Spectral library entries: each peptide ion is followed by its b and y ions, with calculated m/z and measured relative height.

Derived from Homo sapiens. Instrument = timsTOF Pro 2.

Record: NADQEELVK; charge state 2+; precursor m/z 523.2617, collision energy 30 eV
246.181	15	y2
301.114	16	b3
359.265	18	y3
429.173	3	b4
488.308	19	y4
558.215	29	b5
617.350	22	y5
687.258	18	b6
745.409	53	y6
800.342	8	b7
860.436	100	y7
931.473	54	y8

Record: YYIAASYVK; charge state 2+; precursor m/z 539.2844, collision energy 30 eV
440.218	32	b3
496.277	41	y4
567.314	30	y5
638.351	100	y6
751.435	59	y7
914.498	41	y8

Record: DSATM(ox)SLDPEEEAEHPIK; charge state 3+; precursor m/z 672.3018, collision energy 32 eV
274.103	17	b3
357.250	42	y3
375.151	42	b4
494.309	39	y4
522.186	24	b5
589.788	55	y10²⁺
623.351	100	y5
694.388	44	y6
703.844	37	y12²⁺
722.303	26	b7
747.360	32	y13²⁺
820.877	28	y14²⁺
823.431	59	y7
837.329	23	b8
871.401	45	y15²⁺
906.920	38	y16²⁺
952.473	48	y8
1081.516	25	y9
1178.569	27	y10
1293.596	11	y11

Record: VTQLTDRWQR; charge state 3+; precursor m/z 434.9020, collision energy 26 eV
323.183	27	y4²⁺
431.220	15	y6²⁺
487.762	3	y7²⁺
489.257	21	y3
551.791	45	y8²⁺
602.315	100	y9²⁺
645.358	14	y4
974.517	18	y7

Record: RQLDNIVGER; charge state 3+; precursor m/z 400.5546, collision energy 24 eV
398.251	51	b3
460.251	83	y4
513.272	60	b9²⁺
513.278	100	b4
573.336	47	y5
627.321	82	b5
740.405	64	b6

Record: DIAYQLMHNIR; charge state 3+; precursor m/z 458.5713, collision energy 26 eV
402.246	44	y3
456.248	65	y7²⁺
537.779	44	y8²⁺
539.305	42	y4
573.298	93	y9²⁺
591.277	55	b5
670.345	100	y5
783.429	63	y6
911.488	51	y7

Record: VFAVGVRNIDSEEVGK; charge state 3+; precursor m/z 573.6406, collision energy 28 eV
247.144	5	b2
303.203	18	y3
318.181	27	b3
382.177	45	y7²⁺
417.250	21	b4
573.791	22	y10²⁺
623.325	25	y11²⁺
648.320	35	y6
651.836	49	y12²⁺
701.370	41	y13²⁺
736.889	100	y14²⁺
763.347	24	y7
810.423	49	y15²⁺
843.484	18	b8
876.431	11	y8
990.474	12	y9
1302.665	4	y12

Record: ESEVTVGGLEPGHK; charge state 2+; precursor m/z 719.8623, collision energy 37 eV
284.172	52	y2
341.193	7	y3
346.124	26	b3
438.246	96	y4
445.193	12	b4
546.241	27	b5
567.289	33	y5
680.373	38	y6
702.330	25	b7
737.394	48	y7
759.352	23	b8
794.416	100	y8
893.484	55	y9
994.532	69	y10
1001.479	6	b10
1093.600	33	y11